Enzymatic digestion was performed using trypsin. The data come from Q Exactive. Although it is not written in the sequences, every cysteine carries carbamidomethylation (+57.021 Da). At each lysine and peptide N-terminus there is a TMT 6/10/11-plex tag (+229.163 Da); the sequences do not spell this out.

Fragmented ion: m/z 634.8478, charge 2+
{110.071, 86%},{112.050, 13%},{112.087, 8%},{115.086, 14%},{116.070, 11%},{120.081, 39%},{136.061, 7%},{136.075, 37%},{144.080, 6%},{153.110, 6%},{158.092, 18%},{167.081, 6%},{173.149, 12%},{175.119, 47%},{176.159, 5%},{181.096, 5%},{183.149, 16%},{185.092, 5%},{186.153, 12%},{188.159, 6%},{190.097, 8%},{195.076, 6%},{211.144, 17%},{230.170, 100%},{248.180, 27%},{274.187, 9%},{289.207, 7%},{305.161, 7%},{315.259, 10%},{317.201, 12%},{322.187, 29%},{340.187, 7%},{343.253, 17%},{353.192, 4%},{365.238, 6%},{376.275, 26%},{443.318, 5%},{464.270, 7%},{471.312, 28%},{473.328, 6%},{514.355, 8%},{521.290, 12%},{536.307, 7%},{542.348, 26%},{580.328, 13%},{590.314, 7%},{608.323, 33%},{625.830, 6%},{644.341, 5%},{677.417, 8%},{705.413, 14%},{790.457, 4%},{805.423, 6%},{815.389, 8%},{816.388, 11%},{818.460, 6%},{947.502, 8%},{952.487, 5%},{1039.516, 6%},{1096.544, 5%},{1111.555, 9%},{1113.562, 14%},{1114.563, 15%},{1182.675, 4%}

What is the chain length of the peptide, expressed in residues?
It has 9 residues.

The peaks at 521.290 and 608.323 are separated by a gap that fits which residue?
The two peaks differ by 87.033; this matches serine (S), residue mass 87.032.

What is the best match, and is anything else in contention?
SFGSPLEFR
Estimated confidence: confident, 99%
Other possibilities: none close

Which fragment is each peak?
imm(R-NH3) (112.087); imm(F) (120.081); y(1)-NH3 (158.092); y(1) (175.119); cleaved tag (230.170); a(1) (289.207); y(2)-NH3 (305.161); b(1) (317.201); y(2) (322.187); PLE internal (340.187); b(2) (464.270); b(3) (521.290); a(4) (580.328); b(4)-H2O (590.314); b(4) (608.323); y(5)-NH3 (644.341); y(7) (805.423); b(6) (818.460); b(7) (947.502); y(8) (952.487)

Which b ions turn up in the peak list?
b1, b2, b3, b4, b6 and b7.

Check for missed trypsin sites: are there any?
No missed sites.

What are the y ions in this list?
y1, y2, y7 and y8.

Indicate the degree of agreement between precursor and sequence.
The error is +3.7 ppm relative to the theoretical m/z of 634.8455.